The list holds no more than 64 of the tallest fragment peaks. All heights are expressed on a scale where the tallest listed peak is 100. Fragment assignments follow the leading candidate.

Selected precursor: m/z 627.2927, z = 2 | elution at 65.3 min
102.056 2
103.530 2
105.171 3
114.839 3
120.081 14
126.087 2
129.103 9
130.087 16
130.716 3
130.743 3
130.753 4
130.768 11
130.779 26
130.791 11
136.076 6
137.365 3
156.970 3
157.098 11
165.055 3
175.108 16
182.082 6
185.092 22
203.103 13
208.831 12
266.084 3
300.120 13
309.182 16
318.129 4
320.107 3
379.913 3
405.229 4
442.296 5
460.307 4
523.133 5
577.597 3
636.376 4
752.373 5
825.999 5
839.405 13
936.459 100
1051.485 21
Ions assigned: [(102.056, "E immonium"), (136.076, "Y immonium"), (175.108, "a2"), (182.082, "y1"), (185.092, "b2-H2O"), (203.103, "b2"), (300.120, "b3-H2O"), (318.129, "b3"), (752.373, "y5"), (839.405, "y6"), (936.459, "y7"), (1051.485, "y8")]
Peptide call: TTDPSVRWEY 0.99
Modified residues: none
Chemical formula: C56H80N14O19
Calculated monoisotopic mass: 1252.5724 Da
Matched intensity: 53%
Cleavages seen: 5 of 9
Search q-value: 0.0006
Measured neutral mass: 1252.571 Da
Stretches of unproven order: V6-E9

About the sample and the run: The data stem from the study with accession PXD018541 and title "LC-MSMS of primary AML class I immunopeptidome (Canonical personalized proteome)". Biological source: Homo sapiens. The sample: material: leukemic blasts; clinical group: acute myeloid leukemia; extract: MHC class I peptides. The peptides were measured without protease digestion. The instrument used was Q Exactive HF.